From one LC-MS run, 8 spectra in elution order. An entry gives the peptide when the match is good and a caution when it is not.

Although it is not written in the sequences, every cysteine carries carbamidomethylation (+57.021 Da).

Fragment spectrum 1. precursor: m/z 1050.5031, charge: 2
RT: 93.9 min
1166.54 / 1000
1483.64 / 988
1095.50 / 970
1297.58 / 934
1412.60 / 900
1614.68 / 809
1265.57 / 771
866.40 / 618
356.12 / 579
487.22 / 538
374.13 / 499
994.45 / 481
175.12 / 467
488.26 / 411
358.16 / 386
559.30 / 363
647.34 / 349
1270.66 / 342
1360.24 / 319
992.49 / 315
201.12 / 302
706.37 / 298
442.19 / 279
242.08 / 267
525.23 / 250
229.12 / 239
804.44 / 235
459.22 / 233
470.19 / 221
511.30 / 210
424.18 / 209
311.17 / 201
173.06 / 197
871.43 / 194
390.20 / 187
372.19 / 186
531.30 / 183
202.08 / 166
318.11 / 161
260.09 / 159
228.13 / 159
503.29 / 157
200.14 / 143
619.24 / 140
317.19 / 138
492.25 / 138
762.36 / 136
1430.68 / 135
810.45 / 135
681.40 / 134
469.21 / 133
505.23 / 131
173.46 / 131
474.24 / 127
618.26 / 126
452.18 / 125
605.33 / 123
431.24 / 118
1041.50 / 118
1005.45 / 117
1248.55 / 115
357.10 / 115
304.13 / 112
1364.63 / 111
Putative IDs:
  GIYSALMVPYNEDGSINEK (strong, 90%)
Molecular formula: C92H142N22O32S | Monoisotopic mass: 2098.9881 Da | Taxon: Fusobacterium nucleatum | Measured neutral mass: 2098.992 Da
Labelled peaks: 372.19 [y3-H2O] | 390.20 [y3] | 474.24 [b5-H2O] | 492.25 [b5] | 503.29 [y4] | 605.33 [b6] | 647.34 [y6] | 762.36 [y7] | 1005.45 [y9] | 1041.50 [prec-H2O++] | 1248.55 [y11-NH3] | 1265.57 [y11] | 1364.63 [y12]
Likely interfering peptide: DGSNIMADMATQCFAGNAAR [z=2] - 173.06 [b2] | 175.12 [y1] | 260.09 [b3] | 317.19 [y3] | 374.13 [b4] | 431.24 [y4] | 487.22 [b5] | 488.26 [y5] | 559.30 [y6] | 618.26 [b6] | 706.37 [y7] | 866.40 [y8] | 994.45 [y9] | 1095.50 [y10] | 1166.54 [y11] | 1297.58 [y12] | 1412.60 [y13] | 1483.64 [y14] | 1614.68 [y15]

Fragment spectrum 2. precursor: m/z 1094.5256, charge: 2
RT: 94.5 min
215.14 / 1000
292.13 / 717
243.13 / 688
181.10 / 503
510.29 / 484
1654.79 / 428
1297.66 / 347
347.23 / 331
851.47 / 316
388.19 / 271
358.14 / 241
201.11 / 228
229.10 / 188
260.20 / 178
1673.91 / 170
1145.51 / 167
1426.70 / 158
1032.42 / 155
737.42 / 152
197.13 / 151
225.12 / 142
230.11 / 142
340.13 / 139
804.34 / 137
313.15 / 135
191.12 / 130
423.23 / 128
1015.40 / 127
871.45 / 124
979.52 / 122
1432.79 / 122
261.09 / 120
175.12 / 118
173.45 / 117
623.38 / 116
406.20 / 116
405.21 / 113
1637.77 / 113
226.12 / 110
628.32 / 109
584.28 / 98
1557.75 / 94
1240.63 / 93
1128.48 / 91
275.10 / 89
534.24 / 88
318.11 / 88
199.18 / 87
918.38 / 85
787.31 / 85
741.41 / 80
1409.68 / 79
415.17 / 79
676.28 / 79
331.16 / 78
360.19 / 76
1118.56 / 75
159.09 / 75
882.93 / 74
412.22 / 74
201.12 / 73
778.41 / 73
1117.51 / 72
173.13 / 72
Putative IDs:
  EIYQPMEGFNQNNIYSLK (very strong, 99%)
Molecular formula: C98H146N24O31S | Monoisotopic mass: 2187.0307 Da | Taxon: Fusobacterium nucleatum | Measured neutral mass: 2187.037 Da
Labelled peaks: 173.13 [internal-SL-CO] | 201.11 [internal-PM-CO] | 201.12 [internal-SL] | 215.14 [a2] | 225.12 [b2-H2O] | 226.12 [internal-QP] | 229.10 [internal-PM] | 243.13 [b2] | 260.20 [y2] | 261.09 [internal-ME] | 292.13 [internal-YQ] | 318.11 [internal-MEG] | 340.13 [internal-PME-H2O] | 347.23 [y3] | 358.14 [internal-PME] | 388.19 [b3-H2O] | 405.21 [internal-IYQ] | 406.20 [b3] | 415.17 [internal-PMEG] | 510.29 [y4] | 623.38 [y5] | 676.28 [internal-PMEGFN] | 737.42 [y6] | 851.47 [y7] | 882.93 [y15-H2O++] | 979.52 [y8] | 1240.63 [y10] | 1297.66 [y11] | 1409.68 [y12-NH3] | 1426.70 [y12] | 1557.75 [y13] | 1637.77 [y14-NH3] | 1654.79 [y14]

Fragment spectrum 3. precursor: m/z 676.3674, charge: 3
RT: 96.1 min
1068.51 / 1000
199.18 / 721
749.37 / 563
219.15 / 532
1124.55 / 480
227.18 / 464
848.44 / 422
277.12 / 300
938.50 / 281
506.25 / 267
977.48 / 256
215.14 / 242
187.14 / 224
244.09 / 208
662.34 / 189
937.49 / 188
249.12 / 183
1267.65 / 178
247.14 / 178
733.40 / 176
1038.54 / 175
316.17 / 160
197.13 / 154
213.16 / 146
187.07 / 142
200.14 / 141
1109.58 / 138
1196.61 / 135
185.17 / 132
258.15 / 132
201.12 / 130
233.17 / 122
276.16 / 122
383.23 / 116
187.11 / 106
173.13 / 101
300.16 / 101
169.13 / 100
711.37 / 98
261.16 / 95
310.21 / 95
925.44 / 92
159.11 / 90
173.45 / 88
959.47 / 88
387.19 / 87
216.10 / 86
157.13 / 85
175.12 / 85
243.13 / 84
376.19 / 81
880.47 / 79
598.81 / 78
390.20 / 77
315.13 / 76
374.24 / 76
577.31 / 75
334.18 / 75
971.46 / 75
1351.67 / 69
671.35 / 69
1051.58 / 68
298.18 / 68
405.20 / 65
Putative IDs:
  FVSVITLAKPNGEVYSFR (strong, 90%)
Molecular formula: C95H147N23O26 | Monoisotopic mass: 2026.0888 Da | Taxon: Fusobacterium nucleatum | Measured neutral mass: 2026.080 Da
Labelled peaks: 175.12 [y1] | 219.15 [a2] | 247.14 [b2] | 316.17 [b3-H2O] | 334.18 [b3] | 598.81 [y10++] | 671.35 [y5] | 971.46 [y8] | 1068.51 [y9] | 1196.61 [y10] | 1267.65 [y11]
Likely interfering peptide: ILFEVSGVTEEK [z=2] - 227.18 [b2] | 276.16 [y2] | 374.24 [b3] | 405.20 [y3] | 506.25 [y4] | 662.34 [y6] | 749.37 [y7] | 848.44 [y8] | 977.48 [y9] | 1124.55 [y10]

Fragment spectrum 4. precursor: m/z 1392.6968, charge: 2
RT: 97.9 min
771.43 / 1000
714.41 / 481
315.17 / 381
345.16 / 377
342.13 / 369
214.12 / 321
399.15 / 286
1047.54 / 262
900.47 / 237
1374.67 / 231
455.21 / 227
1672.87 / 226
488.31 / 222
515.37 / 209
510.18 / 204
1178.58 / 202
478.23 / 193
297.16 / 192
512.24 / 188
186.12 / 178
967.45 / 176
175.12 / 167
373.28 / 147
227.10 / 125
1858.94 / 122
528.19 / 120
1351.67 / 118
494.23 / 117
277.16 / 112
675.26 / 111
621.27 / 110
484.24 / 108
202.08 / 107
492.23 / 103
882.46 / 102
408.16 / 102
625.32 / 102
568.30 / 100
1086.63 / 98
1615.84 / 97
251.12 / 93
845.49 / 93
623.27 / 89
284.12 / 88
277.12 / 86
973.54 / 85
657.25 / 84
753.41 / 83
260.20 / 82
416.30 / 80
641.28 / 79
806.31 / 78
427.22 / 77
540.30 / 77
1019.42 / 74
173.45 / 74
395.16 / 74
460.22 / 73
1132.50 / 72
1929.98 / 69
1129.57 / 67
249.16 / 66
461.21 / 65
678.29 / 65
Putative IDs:
  NSIYLYTAWGGTNQELQNTDVLKR (very strong, 99%)
Molecular formula: C123H190N34O40 | Monoisotopic mass: 2783.3879 Da | Taxon: Fusobacterium nucleatum | Measured neutral mass: 2783.379 Da
Labelled peaks: 175.12 [y1] | 202.08 [b2] | 297.16 [b3-H2O] | 315.17 [b3] | 416.30 [y3] | 460.22 [b4-H2O] | 461.21 [b4-NH3] | 478.23 [b4] | 515.37 [y4] | 845.49 [y7] | 973.54 [y8] | 1086.63 [y9] | 1615.84 [y14] | 1672.87 [y15] | 1858.94 [y16] | 1929.98 [y17]

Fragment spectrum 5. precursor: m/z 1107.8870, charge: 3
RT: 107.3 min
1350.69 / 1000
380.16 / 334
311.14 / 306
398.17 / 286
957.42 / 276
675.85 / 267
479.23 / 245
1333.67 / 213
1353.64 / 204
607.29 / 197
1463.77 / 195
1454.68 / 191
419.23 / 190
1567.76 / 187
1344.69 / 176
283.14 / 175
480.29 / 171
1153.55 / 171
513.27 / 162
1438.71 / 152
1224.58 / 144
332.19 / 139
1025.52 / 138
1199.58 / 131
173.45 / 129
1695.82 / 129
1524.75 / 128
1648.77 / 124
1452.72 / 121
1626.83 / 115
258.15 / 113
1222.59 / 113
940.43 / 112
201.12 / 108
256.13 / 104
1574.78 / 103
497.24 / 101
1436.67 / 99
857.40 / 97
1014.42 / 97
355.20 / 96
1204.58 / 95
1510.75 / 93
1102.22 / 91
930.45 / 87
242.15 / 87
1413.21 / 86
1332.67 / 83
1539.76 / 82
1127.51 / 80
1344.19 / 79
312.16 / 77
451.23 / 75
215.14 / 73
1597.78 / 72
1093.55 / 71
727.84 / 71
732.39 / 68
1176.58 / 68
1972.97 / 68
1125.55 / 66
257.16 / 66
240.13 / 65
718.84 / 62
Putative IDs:
  [-17.0265]-QAGASVGCSRPVAETLQYLPLDRYVGMSGQK (very strong, 99%)
Molecular formula: C143H229N41O46S2 | Monoisotopic mass: 3320.6282 Da | Taxon: Fusobacterium nucleatum | Measured neutral mass: 3320.639 Da
Labelled peaks: 215.14 [internal-TL] | 242.15 [internal-LQ] | 257.16 [y2-H2O] | 258.15 [y2-NH3] | 283.14 [a4] | 311.14 [b4] | 332.19 [y3] | 380.16 [b5-H2O] | 398.17 [b5] | 419.23 [y4] | 479.23 [b6-H2O] | 497.24 [b6] | 513.27 [y9++] | 607.29 [y6] | 675.85 [y12++] | 718.84 [b15-H2O++] | 727.84 [b15++] | 732.39 [y13++] | 957.42 [b10] | 1025.52 [y9] | 1102.22 [prec-NH3+++] | 1125.55 [a12] | 1153.55 [b12] | 1224.58 [b13] | 1332.67 [y12-H2O] | 1333.67 [y12-NH3] | 1350.69 [y12] | 1413.21 [y25++] | 1436.67 [b15-H2O] | 1454.68 [b15] | 1463.77 [y13] | 1539.76 [a16] | 1567.76 [b16] | 1626.83 [y14] | 1695.82 [b17]

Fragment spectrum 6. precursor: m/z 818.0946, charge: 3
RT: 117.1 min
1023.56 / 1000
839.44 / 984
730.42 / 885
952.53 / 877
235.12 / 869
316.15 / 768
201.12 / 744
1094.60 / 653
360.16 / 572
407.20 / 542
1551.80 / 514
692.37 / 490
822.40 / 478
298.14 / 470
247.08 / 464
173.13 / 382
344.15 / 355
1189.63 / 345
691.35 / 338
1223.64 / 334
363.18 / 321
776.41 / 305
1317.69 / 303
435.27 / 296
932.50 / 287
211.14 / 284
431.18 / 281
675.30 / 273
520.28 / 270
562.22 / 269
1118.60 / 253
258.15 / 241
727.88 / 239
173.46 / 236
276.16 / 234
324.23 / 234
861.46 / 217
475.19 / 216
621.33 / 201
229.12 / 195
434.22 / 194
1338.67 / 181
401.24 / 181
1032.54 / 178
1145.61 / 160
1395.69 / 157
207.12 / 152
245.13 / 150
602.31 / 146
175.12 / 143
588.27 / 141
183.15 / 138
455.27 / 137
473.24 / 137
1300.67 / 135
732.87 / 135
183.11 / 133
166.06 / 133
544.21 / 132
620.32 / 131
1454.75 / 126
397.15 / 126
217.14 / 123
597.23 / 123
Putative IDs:
  ISDIDMLIPHQASVAMPLIMEK (very strong, 99%)
Molecular formula: C108H182N26O32S3 | Monoisotopic mass: 2451.2576 Da | Taxon: Fusobacterium nucleatum | Measured neutral mass: 2451.262 Da
Labelled peaks: 173.13 [a2] | 183.11 [b2-H2O] | 201.12 [b2] | 258.15 [y2-H2O] | 276.16 [y2] | 298.14 [b3-H2O] | 316.15 [b3] | 324.23 [internal-LIP] | 344.15 [internal-DID] | 360.16 [internal-IDM] | 363.18 [internal-PHQ] | 407.20 [y3] | 431.18 [internal-SDID] | 434.22 [internal-PHQA] | 455.27 [internal-MLIP] | 473.24 [internal-IDML] | 475.19 [internal-DIDM] | 520.28 [y4] | 620.32 [internal-PHQASV] | 675.30 [b6] | 727.88 [y13++] | 730.42 [y6] | 776.41 [y14++] | 861.46 [y7] | 932.50 [y8] | 1118.60 [y10] | 1189.63 [y11] | 1300.67 [y12-NH3] | 1317.69 [y12] | 1454.75 [y13] | 1551.80 [y14]

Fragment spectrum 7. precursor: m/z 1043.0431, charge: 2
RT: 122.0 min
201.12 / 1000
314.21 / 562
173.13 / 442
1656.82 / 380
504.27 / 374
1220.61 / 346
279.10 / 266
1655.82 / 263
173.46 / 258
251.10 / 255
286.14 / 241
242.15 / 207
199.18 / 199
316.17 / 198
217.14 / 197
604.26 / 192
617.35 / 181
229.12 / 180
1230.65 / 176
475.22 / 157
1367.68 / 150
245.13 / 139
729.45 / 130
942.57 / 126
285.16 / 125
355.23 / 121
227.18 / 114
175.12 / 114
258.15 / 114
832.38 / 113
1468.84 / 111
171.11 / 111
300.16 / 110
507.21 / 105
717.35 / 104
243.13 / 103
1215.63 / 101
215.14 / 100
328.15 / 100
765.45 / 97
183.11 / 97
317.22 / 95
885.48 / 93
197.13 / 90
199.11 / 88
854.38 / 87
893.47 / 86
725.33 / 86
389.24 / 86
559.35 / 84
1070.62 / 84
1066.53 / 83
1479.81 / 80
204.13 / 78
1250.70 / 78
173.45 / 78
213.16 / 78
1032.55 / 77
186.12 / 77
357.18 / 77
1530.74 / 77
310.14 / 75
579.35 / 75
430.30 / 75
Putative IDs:
  TVLIQYFPTEFEIDLEK (very strong, 99%)
Molecular formula: C99H149N19O30 | Monoisotopic mass: 2084.0718 Da | Taxon: Fusobacterium nucleatum | Measured neutral mass: 2084.072 Da
Labelled peaks: 173.13 [a2] | 183.11 [b2-H2O] | 201.12 [b2] | 258.15 [y2-H2O] | 310.14 [internal-PTE-H2O] | 314.21 [b3] | 328.15 [internal-PTE] | 355.23 [internal-LIQ] | 389.24 [y3] | 475.22 [internal-FPTE] | 504.27 [y4] | 507.21 [internal-TEFE] | 604.26 [internal-PTEFE] | 617.35 [y5] | 717.35 [internal-PTEFEI] | 893.47 [y7] | 1220.61 [y10] | 1367.68 [y11] | 1530.74 [y12]

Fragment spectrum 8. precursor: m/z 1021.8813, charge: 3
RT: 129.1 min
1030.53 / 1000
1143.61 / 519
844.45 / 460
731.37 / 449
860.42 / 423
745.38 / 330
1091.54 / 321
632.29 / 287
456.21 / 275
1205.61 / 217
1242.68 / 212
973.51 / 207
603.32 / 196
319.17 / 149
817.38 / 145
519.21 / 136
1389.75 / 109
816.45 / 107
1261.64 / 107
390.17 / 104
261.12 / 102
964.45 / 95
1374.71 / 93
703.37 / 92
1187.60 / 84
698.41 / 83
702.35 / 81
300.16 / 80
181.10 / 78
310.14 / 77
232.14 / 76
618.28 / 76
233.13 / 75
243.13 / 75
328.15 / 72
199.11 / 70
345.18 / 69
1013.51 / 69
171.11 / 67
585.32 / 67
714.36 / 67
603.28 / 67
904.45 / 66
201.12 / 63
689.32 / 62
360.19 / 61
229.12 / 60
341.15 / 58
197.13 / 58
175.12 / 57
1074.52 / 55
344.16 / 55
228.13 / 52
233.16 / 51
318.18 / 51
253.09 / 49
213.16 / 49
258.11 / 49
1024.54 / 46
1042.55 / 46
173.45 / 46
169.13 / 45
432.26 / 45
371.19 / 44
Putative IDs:
  KVEDIIKDPYVLEFLGLPENTNFLEK (weak, 60%)
Measured neutral mass: 3062.622 Da
Labelled peaks: 585.32 [b5] | 698.41 [b6] | 1091.54 [y9] | 1187.60 [y10-NH3] | 1261.64 [y11] | 1374.71 [y12]

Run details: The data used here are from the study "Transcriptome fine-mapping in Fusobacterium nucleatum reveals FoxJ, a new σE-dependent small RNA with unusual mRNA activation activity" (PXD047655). Material from Fusobacterium nucleatum subsp. nucleatum ATCC 23726 was analysed. Experimental condition: strain: ATCC 23726; material: cells; genome: NZ_CP028109.1. The proteins had been digested by trypsin. Acquisition: HCD on Orbitrap Fusion.